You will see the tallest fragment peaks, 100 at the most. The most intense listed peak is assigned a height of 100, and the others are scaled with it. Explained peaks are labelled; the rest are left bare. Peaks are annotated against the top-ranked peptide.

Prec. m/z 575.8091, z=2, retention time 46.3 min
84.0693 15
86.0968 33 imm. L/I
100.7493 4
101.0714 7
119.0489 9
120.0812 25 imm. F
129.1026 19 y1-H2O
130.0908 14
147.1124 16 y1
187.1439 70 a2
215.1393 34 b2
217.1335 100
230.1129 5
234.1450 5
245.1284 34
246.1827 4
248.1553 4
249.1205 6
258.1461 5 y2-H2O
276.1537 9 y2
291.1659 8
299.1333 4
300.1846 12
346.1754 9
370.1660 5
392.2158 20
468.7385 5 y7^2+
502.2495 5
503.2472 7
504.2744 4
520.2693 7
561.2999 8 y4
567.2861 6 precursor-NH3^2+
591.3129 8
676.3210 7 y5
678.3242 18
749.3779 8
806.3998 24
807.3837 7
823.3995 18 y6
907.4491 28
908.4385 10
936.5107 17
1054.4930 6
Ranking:
1) TLIFDREEK (tentative, 50%)
2) TIIFDREEK (tentative, 50%)
Measured neutral mass: 1149.604 Da

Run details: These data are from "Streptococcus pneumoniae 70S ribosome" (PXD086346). The sample under study is from Streptococcus pneumoniae TIGR4. The peptides result from digestion with trypsin. Instrument for these spectra: Q Exactive HF.